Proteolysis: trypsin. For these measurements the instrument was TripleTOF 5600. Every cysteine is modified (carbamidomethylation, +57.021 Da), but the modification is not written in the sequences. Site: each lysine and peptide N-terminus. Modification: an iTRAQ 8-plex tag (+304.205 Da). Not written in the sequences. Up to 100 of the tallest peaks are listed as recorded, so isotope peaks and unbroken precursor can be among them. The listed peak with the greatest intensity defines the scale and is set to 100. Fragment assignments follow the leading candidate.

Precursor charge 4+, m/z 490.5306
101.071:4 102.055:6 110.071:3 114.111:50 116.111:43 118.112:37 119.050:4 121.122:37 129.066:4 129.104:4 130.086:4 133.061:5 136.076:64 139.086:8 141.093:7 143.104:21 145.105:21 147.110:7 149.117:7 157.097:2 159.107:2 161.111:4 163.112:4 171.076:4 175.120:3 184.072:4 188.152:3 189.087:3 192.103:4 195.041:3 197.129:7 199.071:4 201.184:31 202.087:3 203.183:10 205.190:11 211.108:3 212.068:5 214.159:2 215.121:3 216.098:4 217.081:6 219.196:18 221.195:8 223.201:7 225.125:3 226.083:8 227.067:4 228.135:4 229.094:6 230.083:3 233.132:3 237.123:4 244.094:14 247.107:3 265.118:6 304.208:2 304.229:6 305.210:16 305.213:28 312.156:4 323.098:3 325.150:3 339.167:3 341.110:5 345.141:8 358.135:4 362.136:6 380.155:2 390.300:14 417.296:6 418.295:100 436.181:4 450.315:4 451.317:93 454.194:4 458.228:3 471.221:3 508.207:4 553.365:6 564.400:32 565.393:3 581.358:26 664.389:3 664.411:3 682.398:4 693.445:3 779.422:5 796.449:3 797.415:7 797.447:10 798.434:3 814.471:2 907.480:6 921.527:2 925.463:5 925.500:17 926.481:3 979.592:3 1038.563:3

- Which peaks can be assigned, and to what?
  451.317 → y1 +K
564.400 → y2 +I
693.445 → y3 +E
921.527 → y5 +NN
418.295 → b1 +I
581.358 → b2 +Y
682.398 → b3 +T
925.500 → b5 +DQ
1038.563 → b6 +L
664.389 → b3-18
779.422 → b4-18
907.480 → b5-18
390.300 → a1
553.365 → a2
189.087 → internal TD-28
199.071 → internal TD-18
216.098 → internal DQ-28
217.081 → internal TD
228.135 → internal LN
229.094 → internal NN
237.123 → internal YT-28
244.094 → internal DQ
247.107 → internal YT-18
265.118 → internal YT
345.141 → internal TDQ
358.135 → internal NNE
471.221 → internal DQLN
101.071 → immonium Q
102.055 → immonium E
136.076 → immonium Y
305.213 → intact tag
114.111 → reporter ion
116.111 → reporter ion
118.112 → reporter ion
121.122 → reporter ion

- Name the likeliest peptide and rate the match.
  IYTDQLNNEIK
Estimated probability: 99%

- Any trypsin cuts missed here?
  Zero missed sites.

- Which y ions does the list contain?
  y1, y2, y3 and y5.

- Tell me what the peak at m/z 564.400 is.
  m/z 564.400 is assigned as y2, that is, the last 2 residues (IK), charge 1+.